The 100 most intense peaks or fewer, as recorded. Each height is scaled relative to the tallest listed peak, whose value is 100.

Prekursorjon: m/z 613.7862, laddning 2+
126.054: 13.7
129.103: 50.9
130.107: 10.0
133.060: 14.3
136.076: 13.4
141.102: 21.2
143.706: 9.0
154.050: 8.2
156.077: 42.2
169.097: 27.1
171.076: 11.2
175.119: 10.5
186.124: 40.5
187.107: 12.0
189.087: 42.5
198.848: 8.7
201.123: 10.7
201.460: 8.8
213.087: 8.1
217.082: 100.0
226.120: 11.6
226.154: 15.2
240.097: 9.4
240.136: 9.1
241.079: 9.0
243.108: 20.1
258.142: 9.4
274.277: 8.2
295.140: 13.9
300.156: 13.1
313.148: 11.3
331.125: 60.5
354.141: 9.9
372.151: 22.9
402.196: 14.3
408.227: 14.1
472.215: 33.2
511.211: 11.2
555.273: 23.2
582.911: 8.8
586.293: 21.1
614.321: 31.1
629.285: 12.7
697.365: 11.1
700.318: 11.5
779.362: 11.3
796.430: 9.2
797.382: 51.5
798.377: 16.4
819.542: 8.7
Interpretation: SENVPAGSIESH, confident
Modified residues: none
Elemental formula: C50H79N15O21
Intensity explained: 52%
Bond coverage: 8 of 11
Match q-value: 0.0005
Measured neutral mass: 1225.558 Da
Residues whose order the peaks leave open: S1-E2, G7-I9
Peaks accounted for: 217.082: b2, 331.125: b3, 797.382: y8, 189.087: a2, 156.077: y1, 169.097: int(PA), 555.273: int(PAGSIE), 372.151: y3, 141.102: int(PA-CO), 243.108: y2, 629.285: y6, 226.120: int(PAG), 700.318: y7, 779.362: y8-H2O, 313.148: int(PAGS), 201.123: int(SI), 354.141: y3-H2O, 258.142: int(GSI), 240.136: int(GSI-H2O)

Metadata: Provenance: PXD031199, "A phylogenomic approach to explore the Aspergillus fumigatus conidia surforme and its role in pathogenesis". Recorded for this sample: material: conidial surface peptides (trypsin shaving); medium: potato dextrose agar. For digestion, trypsin was used. What were the spectra measured on? Q Exactive HF.